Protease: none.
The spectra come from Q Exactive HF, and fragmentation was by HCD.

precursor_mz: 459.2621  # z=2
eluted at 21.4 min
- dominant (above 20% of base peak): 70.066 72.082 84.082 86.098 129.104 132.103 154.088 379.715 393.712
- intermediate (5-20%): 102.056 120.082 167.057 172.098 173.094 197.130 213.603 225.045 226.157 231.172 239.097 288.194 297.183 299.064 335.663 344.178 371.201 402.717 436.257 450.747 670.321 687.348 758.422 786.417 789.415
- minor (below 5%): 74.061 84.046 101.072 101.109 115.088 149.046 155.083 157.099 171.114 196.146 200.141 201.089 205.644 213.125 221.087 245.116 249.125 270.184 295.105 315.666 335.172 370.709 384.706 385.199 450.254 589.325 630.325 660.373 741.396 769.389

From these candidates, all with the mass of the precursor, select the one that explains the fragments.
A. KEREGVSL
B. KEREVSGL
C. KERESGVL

KERESGVL, option C. Matched b and y ions per candidate: 5 for A, 5 for B and 11 for C.

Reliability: 0.99
Explained peaks: 132.103 (y(1)); 231.172 (y(2)); 288.194 (y(3)); 660.373 (y(6)); 789.415 (y(7)); 630.325 (b(5)); 315.666 (b(5) 2+); 687.348 (b(6)); 344.178 (b(6) 2+); 786.417 (b(7)); 393.712 (b(7) 2+); 270.184 (y(3)-H2O); 670.321 (b(6)-NH3); 335.172 (b(6)-H2O 2+); 335.663 (b(6)-NH3 2+); 769.389 (b(7)-NH3); 384.706 (b(7)-H2O 2+); 385.199 (b(7)-NH3 2+); 101.109 (a(1)); 758.422 (a(7)); 450.254 (prec-H2O 2+); 450.747 (prec-NH3 2+); 72.082 (V immonium); 84.046 (E-H2O immonium); 84.082 (K-NH3 immonium); 86.098 (L/I immonium); 102.056 (E immonium)